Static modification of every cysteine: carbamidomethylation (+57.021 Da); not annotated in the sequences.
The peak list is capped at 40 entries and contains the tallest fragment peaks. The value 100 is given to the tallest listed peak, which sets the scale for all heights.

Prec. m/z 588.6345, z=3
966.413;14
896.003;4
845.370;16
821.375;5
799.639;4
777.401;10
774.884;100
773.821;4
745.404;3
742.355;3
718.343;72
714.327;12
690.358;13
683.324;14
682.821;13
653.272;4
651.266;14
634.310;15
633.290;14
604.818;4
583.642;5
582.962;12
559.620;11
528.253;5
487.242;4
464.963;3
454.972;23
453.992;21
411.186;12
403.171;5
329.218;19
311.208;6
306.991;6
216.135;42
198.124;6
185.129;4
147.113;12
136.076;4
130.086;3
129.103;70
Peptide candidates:
- SKIAVYEKMWSYMK	very strong, 99%
Error: +1.7 ppm | Share of listed intensity explained: 72% | From protein: Glutamate receptor 3 (GRIA3, P42263) | Location: 694-707 | Protein's organism: Homo sapiens | Residues whose order the peaks leave open: Y6-E7, S11-M13
Labelled peaks: 129.103 [y_1-H2O] | 130.086 [y_1-NH3] | 136.076 [imm(Y)] | 147.113 [y_1] | 185.129 [IA internal] | 198.124 [b_2-H2O] | 216.135 [b_2] | 311.208 [b_3-H2O] | 329.218 [b_3] | 487.242 [y_7++] | 528.253 [y_4] | 559.620 [y_13+++] | 582.962 [precursor-NH3+++] | 633.290 [y_9++] | 682.821 [y_10++] | 683.324 [y_10++ 13C] | 714.327 [y_5] | 718.343 [y_11++] | 774.884 [y_12++] | 845.370 [y_6]

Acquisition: The sample was prepared from Homo sapiens. The proteins were cleaved with trypsin. Fragmented by HCD.